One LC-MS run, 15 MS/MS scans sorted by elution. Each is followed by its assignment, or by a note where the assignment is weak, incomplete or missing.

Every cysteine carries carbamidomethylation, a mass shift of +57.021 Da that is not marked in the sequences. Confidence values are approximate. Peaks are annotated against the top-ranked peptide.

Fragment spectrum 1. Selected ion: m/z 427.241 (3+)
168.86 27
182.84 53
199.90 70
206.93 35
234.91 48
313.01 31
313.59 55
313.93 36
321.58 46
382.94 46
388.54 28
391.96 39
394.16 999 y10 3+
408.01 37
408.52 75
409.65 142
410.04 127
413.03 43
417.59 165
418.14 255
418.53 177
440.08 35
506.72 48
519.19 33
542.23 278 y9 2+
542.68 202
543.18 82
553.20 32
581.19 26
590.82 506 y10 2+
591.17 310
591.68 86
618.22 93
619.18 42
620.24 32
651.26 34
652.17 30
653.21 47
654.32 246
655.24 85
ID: VPALQENPQKR (confidence 99%)
Backbone bonds with an ion: 2 of 10
From protein: Small ribosomal subunit protein uS12 (rpsL, B5ZYT0)
Position in protein: 21-31

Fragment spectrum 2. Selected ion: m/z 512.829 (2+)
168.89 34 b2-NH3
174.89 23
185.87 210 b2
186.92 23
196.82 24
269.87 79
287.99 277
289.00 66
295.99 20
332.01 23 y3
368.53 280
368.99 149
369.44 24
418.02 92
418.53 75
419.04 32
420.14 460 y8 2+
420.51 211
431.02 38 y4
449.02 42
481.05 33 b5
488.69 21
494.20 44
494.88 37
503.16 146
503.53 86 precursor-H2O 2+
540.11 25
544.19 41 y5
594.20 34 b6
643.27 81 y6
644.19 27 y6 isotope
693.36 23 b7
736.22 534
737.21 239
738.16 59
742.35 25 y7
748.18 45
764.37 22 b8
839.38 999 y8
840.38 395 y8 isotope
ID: GKPVVLVANK (confidence 99%)
Backbone bonds with an ion: 7 of 9

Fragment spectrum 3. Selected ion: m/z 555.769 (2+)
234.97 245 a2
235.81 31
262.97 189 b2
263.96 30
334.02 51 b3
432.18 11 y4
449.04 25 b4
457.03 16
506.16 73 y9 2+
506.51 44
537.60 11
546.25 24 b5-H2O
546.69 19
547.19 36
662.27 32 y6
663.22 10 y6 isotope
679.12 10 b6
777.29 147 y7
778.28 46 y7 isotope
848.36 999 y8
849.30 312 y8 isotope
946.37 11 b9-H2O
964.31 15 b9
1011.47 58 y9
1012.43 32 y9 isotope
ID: VYADDDTLAK (confidence 99%)
Backbone bonds with an ion: 6 of 9

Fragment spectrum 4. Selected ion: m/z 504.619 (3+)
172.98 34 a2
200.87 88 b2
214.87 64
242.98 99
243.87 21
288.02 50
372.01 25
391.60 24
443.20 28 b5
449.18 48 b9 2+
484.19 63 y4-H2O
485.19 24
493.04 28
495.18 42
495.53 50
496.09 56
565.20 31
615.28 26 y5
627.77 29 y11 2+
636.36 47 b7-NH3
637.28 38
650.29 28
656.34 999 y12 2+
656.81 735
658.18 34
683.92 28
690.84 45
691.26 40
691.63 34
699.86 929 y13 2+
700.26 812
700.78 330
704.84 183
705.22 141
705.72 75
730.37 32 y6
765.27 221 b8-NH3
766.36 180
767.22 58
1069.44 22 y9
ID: ISGGKPLEDIQVQK (confidence 90%)
Backbone bonds with an ion: 6 of 13

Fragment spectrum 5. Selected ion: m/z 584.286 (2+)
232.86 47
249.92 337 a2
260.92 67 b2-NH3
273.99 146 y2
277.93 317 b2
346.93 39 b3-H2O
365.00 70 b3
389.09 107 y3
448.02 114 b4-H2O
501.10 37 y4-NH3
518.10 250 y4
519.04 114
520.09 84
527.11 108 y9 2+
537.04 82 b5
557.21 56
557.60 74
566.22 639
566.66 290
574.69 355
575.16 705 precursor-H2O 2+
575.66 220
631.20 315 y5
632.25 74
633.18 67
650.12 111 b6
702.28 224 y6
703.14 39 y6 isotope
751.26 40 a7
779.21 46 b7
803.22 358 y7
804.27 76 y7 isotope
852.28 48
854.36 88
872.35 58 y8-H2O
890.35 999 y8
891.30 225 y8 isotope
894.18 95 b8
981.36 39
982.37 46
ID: NYSTALEDVR (confidence 99%)
Backbone bonds with an ion: 8 of 9

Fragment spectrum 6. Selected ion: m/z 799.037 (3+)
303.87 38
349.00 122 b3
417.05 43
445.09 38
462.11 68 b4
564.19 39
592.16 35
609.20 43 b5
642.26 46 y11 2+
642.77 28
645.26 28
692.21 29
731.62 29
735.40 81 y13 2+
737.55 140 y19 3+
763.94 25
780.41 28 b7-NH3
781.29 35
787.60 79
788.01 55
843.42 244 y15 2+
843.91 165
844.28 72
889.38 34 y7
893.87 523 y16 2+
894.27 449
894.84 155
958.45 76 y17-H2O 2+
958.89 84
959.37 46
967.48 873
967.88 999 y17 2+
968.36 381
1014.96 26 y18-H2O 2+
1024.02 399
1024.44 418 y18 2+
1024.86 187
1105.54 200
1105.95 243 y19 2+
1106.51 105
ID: ANYLFTSESVAEGHPDKVCDR (confidence 90%)
Backbone bonds with an ion: 8 of 20

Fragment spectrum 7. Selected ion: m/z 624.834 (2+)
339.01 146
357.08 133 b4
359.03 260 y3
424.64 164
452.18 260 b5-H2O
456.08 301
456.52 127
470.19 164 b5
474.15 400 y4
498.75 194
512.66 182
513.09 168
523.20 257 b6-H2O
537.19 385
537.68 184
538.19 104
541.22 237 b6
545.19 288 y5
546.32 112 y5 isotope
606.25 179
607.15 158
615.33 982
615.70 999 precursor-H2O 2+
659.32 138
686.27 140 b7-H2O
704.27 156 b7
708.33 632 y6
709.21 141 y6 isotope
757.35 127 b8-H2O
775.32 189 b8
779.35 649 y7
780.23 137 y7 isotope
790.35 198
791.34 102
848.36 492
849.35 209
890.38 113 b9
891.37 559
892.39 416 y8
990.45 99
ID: ALATLAYADPSR (confidence 99%)
Backbone bonds with an ion: 6 of 11

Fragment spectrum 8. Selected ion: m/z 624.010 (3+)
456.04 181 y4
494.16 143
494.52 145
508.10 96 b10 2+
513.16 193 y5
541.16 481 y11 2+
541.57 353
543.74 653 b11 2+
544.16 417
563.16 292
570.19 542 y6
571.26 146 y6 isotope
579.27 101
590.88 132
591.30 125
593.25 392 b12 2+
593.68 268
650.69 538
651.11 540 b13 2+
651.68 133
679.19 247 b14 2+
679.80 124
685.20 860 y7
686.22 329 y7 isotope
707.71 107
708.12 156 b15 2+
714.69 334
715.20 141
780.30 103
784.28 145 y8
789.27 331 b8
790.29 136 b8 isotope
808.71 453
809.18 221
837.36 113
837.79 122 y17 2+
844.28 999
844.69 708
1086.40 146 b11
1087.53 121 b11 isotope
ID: VPAAIHVTPEAVDGGPIAR (confidence 90%)
Backbone bonds with an ion: 8 of 18

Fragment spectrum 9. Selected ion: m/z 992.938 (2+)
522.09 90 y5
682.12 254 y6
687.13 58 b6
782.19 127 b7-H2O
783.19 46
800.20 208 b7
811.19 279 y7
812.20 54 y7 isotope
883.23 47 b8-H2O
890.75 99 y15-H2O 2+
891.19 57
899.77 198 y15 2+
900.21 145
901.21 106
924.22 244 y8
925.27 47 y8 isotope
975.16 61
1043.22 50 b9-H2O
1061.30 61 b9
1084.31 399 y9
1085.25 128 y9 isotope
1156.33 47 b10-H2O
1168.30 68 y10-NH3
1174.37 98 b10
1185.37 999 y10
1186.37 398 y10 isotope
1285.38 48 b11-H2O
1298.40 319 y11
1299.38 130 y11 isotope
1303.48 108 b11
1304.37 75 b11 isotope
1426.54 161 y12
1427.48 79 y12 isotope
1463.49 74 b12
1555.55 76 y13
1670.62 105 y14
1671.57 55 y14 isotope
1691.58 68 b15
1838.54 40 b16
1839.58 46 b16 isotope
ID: SVQDEQITCLECGGNFK (confidence 99%)
Backbone bonds with an ion: 13 of 16

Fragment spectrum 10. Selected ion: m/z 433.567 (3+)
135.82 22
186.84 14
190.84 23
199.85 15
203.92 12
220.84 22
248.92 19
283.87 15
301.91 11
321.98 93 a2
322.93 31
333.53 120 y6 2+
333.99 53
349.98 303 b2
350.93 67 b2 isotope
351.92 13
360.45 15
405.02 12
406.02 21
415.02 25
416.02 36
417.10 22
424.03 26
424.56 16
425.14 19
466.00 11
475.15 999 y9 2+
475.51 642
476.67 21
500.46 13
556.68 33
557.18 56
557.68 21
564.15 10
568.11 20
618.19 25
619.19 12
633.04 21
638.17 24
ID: YWPADVHIIGK (confidence 95%)
Backbone bonds with an ion: 2 of 10

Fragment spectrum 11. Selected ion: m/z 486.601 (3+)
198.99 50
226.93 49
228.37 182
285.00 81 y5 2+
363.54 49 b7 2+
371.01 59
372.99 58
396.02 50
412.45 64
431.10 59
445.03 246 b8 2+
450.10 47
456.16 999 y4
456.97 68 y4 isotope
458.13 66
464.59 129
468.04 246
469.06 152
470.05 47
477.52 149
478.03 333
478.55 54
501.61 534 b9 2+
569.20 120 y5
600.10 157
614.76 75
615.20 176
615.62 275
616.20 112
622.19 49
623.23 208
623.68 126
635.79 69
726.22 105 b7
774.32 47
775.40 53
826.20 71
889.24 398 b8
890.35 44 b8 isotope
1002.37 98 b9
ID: AHAIFDAYLPLAR (confidence 90%)
Backbone bonds with an ion: 3 of 12

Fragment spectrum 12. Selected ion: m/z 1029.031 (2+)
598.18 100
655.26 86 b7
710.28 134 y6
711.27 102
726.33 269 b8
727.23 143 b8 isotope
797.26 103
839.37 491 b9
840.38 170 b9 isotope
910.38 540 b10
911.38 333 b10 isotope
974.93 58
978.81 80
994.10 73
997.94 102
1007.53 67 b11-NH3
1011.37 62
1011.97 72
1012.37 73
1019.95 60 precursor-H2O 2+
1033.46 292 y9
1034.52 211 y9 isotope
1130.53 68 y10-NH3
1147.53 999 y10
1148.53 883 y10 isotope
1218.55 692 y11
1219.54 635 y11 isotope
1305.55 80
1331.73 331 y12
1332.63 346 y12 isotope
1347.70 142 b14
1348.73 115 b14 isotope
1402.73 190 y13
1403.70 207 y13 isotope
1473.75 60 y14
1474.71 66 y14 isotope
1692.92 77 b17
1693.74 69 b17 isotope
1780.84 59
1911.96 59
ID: ALQAAEAAIANPLLDETSMK (confidence 90%)
Backbone bonds with an ion: 8 of 19

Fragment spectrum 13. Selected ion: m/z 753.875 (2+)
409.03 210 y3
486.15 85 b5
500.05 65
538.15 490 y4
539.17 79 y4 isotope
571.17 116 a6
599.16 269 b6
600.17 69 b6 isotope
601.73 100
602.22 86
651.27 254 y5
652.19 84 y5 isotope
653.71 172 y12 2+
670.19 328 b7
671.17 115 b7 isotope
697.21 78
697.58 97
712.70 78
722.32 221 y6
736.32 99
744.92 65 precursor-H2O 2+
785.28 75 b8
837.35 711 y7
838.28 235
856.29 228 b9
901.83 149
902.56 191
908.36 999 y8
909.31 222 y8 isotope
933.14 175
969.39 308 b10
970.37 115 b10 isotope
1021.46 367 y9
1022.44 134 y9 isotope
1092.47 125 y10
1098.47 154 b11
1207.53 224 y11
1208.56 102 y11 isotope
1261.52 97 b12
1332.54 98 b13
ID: AEVDALADALEYAR (confidence 99%)
Backbone bonds with an ion: 12 of 13

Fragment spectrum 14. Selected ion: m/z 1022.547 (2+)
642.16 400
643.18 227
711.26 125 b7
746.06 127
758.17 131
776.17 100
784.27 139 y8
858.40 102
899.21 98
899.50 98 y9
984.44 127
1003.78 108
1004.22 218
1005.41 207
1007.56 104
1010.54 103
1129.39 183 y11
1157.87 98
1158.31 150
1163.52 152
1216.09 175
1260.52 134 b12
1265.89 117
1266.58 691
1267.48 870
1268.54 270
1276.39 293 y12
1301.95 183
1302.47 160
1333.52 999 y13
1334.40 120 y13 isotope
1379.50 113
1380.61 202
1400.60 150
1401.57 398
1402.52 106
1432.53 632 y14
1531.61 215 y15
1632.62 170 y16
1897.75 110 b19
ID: LGQITVVGFDDDPITLGGVK (confidence 90%)
Backbone bonds with an ion: 9 of 19

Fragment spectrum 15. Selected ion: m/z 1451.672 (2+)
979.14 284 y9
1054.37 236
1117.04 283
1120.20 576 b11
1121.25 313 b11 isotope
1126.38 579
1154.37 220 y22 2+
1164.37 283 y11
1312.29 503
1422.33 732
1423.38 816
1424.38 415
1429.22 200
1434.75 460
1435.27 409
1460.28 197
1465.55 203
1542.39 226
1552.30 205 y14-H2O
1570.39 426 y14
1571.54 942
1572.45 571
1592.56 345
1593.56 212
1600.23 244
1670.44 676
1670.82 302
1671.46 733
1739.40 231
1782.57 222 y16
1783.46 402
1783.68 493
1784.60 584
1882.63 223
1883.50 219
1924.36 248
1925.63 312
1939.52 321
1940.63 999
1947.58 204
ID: SDTEYGPLTGVIVMQFNADNATDQTSK (confidence 60%) or none of these (confidence 40%)

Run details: This one is from Rhizobium cf. leguminosarum. Whole-cell lysates in SDS buffer, acetone precipitation, urea/thiourea resuspension, TCEP reduction, chloroacetamide alkylation, overnight trypsin digestion, C18 StageTip cleanup; label-free DDA on LTQ Orbitrap Elite. Cleaved with trypsin. Instrument: LTQ Orbitrap Elite (fragmentation by CID). Fragment tolerance: 0.5 m/z.